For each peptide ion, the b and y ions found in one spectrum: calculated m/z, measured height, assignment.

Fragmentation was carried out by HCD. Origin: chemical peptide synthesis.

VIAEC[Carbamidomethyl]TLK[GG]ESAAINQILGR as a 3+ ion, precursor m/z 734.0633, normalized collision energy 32
    1627.913:2 = y14
    1526.865:7 = y13
    1413.781:23 = y12
    1387.689:4 = b12
    1171.643:60 = y11
    1158.582:2 = b9
    1042.600:67 = y10
    1029.540:2 = b8
    994.515:9 = y17²⁺
    958.997:2 = y16²⁺
    955.568:35 = y9
    894.475:5 = y15²⁺
    884.531:62 = y8
    813.494:56 = y7
    787.402:5 = b7
    763.936:5 = y13²⁺
    707.394:10 = y12²⁺
    700.410:100 = y6
    674.318:5 = b6
    586.367:23 = y5
    458.309:30 = y4
    413.239:7 = b4
    345.224:34 = y3
    284.197:17 = b3
    232.140:34 = y2
    213.160:62 = b2
    175.119:11 = y1

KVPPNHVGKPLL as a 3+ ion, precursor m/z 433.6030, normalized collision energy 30
    974.578:2 = y9
    763.482:1 = y7
    673.378:1 = b6
    626.424:3 = y6
    585.853:4 = y11²⁺
    536.319:100 = b5
    527.811:9 = b10²⁺
    527.355:6 = y5
    487.793:8 = y9²⁺
    479.285:2 = b9²⁺
    382.245:3 = y7²⁺
    342.239:13 = y3
    337.193:4 = b6²⁺
    228.171:5 = b2
    132.102:3 = y1

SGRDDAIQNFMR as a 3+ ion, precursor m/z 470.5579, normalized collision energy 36
    843.396:3 = b8
    808.413:2 = y6
    715.337:17 = b7
    695.329:37 = y5
    602.253:100 = b6
    567.271:40 = y4
    531.216:88 = b5
    453.228:14 = y3
    416.189:4 = b4
    306.159:11 = y2
    301.162:3 = b3
    284.139:2 = y4²⁺
    175.119:25 = y1

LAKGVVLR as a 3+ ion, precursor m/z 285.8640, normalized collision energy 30
    671.456:3 = y6
    543.361:100 = y5
    486.340:8 = y4
    469.313:6 = b5
    387.271:29 = y3
    371.750:2 = y7²⁺
    370.245:13 = b4
    336.232:10 = y6²⁺
    313.223:1 = b3
    288.203:55 = y2
    272.184:3 = y5²⁺
    185.128:2 = b2
    175.119:44 = y1

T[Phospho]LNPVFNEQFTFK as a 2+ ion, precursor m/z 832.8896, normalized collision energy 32
    1483.758:1 = y12
    1370.674:6 = y11
    1256.631:100 = y10
    1159.578:12 = y9
    1060.510:55 = y8
    913.441:24 = y7
    799.398:10 = y6
    685.841:5 = y11²⁺
    670.356:10 = y5
    628.819:47 = y10²⁺
    542.297:10 = y4
    530.759:1 = y8²⁺
    409.148:7 = b3
    395.229:10 = y3
    295.105:14 = b2
    294.181:11 = y2
    147.113:6 = y1

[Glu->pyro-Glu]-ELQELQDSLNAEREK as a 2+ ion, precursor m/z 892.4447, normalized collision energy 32
    1431.707:10 = y12
    1302.665:23 = y11
    1223.590:1 = b11
    1189.581:50 = y10
    1061.522:54 = y9
    946.495:49 = y8
    925.426:2 = b8
    859.463:13 = y7
    838.394:2 = b7
    780.387:3 = y13²⁺
    746.379:27 = y6
    723.367:2 = b6
    716.357:8 = y12²⁺
    651.836:13 = y11²⁺
    632.336:16 = y5
    595.309:23 = b5
    561.299:9 = y4
    531.265:2 = y9²⁺
    482.225:91 = b4
    473.751:1 = y8²⁺
    432.257:14 = y3
    353.182:100 = b3
    276.155:3 = y2
    225.123:14 = b2
    147.113:4 = y1

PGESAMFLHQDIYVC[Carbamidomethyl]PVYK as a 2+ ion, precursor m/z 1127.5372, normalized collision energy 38
    1489.678:12 = b13
    1421.688:6 = y11
    1326.615:29 = b12
    1213.531:41 = b11
    1098.504:19 = b10
    970.445:29 = b9
    942.463:17 = y15²⁺
    928.460:11 = y7
    833.386:19 = b8
    765.396:5 = y6
    745.343:15 = b13²⁺
    720.302:23 = b7
    666.328:40 = y5
    663.811:28 = b12²⁺
    607.269:79 = b11²⁺
    573.234:20 = b6
    549.755:5 = b10²⁺
    506.297:72 = y4
    442.193:20 = b5
    409.245:12 = y3
    371.156:19 = b4
    310.176:100 = y2
    284.124:63 = b3
    155.081:23 = b2
    147.113:35 = y1

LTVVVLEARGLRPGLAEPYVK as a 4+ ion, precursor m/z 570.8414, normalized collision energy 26
    723.091:42 = y20³⁺
    689.409:100 = y19³⁺
    656.386:47 = y18³⁺
    623.363:26 = y17³⁺
    590.340:7 = y16³⁺
    552.646:2 = y15³⁺
    509.632:3 = y14³⁺
    506.297:3 = y4
    314.207:1 = b3
    215.139:15 = b2
    147.113:2 = y1

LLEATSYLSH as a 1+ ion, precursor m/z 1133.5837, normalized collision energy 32
    978.514:9 = b9
    907.416:11 = y8
    891.482:10 = b8
    778.398:57 = b7
    707.336:26 = y6
    615.335:19 = b6
    606.288:46 = y5
    528.303:19 = b5
    519.256:47 = y4
    427.255:14 = b4
    356.193:58 = y3
    243.109:100 = y2
    227.175:27 = b2
    156.077:73 = y1

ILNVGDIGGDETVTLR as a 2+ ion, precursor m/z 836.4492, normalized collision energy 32
    1445.723:19 = y14
    1331.680:26 = y13
    1232.612:99 = y12
    1175.590:25 = y11
    1060.563:47 = y10
    947.479:100 = y9
    890.458:20 = y8
    718.409:15 = y6
    612.335:6 = b6
    589.367:8 = y5
    488.319:3 = y4
    440.287:6 = b4
    389.251:9 = y3
    341.218:55 = b3
    288.203:4 = y2
    227.175:27 = b2
    175.119:12 = y1

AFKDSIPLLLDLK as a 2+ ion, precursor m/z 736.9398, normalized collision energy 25
    1326.767:3 = b12
    1254.767:9 = y11
    1213.683:18 = b11
    1126.672:55 = y10
    1098.656:6 = b10
    1011.645:26 = y9
    985.572:6 = b9
    924.613:11 = y8
    872.488:3 = b8
    811.529:100 = y7
    714.476:2 = y6
    701.421:13 = y12²⁺
    662.351:49 = b6
    627.887:90 = y11²⁺
    607.345:2 = b11²⁺
    601.392:5 = y5
    549.267:9 = b5
    488.308:8 = y4
    462.235:23 = b4
    375.224:9 = y3
    347.208:6 = b3
    260.197:27 = y2
    219.113:5 = b2
    147.113:5 = y1